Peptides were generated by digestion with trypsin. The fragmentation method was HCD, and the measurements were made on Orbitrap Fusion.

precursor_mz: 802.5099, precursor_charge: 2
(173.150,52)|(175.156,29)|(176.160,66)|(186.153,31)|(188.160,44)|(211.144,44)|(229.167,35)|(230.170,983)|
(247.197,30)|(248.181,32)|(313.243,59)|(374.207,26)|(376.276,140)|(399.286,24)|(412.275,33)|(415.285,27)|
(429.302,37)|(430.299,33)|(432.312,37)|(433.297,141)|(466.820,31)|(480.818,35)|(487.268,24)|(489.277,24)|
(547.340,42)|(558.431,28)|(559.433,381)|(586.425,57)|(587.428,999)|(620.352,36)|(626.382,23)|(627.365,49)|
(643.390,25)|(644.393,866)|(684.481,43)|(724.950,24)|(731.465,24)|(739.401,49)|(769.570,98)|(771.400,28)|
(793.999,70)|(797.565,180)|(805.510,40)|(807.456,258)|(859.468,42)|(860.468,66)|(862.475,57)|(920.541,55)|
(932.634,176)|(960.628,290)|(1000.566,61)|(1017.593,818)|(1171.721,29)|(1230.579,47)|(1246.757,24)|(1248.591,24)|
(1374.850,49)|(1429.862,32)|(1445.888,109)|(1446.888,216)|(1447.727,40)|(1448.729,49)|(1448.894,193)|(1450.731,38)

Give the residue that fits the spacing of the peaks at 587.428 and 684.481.
They sit 97.053 apart, and that matches proline (P) (residue mass 97.053).

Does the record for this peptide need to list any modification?
Yes. On the peptide: a TMT 6/10/11-plex tag on the N-terminus, a TMT 6/10/11-plex tag on K1 and a TMT 6/10/11-plex tag on K8.

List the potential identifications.
(tmt)-K(tmt)PLYPNGK(tmt)
How sure: confident

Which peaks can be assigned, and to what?
376.276  y1
433.297  y2
547.340  y3
644.393  y4
807.456  y5
920.541  y6
1017.593  y7
587.428  b1
684.481  b2
797.565  b3
960.628  b4
480.818  b4 2+
1171.721  b6
415.285  y2-H2O
626.382  y4-H2O
627.365  y4-NH3
1000.566  y7-NH3
559.433  a1
769.570  a3
932.634  a4
793.999  prec-NH3 2+
211.144  internal PL
374.207  internal PLY
230.170  intact tag

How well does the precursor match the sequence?
theoretical_mz=802.5106; error=-0.8 ppm.